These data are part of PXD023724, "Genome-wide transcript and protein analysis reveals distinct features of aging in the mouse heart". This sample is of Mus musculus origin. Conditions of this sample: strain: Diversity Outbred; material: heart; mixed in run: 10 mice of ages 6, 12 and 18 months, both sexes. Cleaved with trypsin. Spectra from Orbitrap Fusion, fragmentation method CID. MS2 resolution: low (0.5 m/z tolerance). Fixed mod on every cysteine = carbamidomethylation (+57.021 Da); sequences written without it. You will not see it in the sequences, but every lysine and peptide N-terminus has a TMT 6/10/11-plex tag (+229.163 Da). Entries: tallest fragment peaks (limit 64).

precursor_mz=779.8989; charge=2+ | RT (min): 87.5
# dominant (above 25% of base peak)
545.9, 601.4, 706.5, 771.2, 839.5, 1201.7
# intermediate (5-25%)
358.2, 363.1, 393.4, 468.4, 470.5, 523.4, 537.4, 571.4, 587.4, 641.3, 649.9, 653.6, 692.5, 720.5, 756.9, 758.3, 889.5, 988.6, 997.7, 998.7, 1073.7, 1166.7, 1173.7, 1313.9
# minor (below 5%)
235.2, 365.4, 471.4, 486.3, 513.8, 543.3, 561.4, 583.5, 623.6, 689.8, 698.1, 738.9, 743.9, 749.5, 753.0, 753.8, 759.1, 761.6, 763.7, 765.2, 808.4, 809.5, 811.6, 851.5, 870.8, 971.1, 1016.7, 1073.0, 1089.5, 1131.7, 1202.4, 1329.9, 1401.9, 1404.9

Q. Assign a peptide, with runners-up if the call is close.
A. YPYWPHQPIE
Confidence: 99%
Other possibilities: none

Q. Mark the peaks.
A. b7^2 = 601.4, b7 = 1201.7, b4 = 839.5, parent-H2O^2 = 771.2, b9^2 = 706.5, b6 = 1073.7, y9 = 1166.7, b6^2 = 537.4, y6 = 720.5, y3 = 358.2, b1 = 393.4, y4-H2O = 468.4, b3 = 653.6, y7-NH3 = 889.5, a7 = 1173.7, a4 = 811.6, a1 = 365.4, y4 = 486.3

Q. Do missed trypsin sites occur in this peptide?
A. No, none.